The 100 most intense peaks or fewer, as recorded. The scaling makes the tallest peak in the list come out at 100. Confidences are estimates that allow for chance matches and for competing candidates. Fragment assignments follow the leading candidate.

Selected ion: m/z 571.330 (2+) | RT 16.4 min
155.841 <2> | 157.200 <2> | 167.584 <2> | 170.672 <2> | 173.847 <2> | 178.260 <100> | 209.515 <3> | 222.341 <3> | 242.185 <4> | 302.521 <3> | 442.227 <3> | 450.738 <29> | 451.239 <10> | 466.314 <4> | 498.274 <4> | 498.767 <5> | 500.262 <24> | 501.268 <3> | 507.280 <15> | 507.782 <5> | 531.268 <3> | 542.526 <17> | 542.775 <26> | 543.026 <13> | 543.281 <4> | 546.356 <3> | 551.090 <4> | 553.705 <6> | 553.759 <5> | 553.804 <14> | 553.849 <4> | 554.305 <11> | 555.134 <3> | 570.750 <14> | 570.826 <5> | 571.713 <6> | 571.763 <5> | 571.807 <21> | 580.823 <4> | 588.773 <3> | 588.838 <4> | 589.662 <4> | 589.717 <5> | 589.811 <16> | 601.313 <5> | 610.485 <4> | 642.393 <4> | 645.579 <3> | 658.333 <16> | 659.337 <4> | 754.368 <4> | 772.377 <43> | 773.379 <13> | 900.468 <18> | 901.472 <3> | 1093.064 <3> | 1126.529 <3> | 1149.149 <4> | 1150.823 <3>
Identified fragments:
500.26 y4
601.31 y5
658.33 y6
772.38 y7
900.47 y8
450.74 y8²⁺
507.28 y9²⁺
242.19 b2
642.39 b6
754.37 y7-H2O
442.23 y8-NH3²⁺
498.27 y9-H2O²⁺
498.77 y9-NH3²⁺
466.31 b4-H2O
451.24 y8²⁺ isotope
501.27 y4 isotope
507.78 y9²⁺ isotope
659.34 y6 isotope
773.38 y7 isotope
901.47 y8 isotope
Top hit: KIKNGTPPMR (firm, 99%)
Modified residues: none
Calculated mass: 1140.6437 Da
Explained intensity: 39%
Bonds covered: 6 of 9
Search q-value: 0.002
Organism: Homo sapiens
Neutral mass: 1140.645 Da
Stretches of unproven order: P7-R10

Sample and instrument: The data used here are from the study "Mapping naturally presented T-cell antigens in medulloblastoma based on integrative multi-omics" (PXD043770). The sample comes from Homo sapiens. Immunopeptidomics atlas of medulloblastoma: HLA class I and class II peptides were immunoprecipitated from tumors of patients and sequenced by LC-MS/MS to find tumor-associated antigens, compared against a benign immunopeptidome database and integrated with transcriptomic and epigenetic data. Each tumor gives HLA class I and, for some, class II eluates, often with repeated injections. Conditions of this sample: material: brain tumor tissue; clinical group: medulloblastoma; extract: HLA class I immunoprecipitation (W6/32). Enzyme field: none; sample not digested. Note that the data were acquired on Orbitrap Fusion Lumos with CID fragmentation.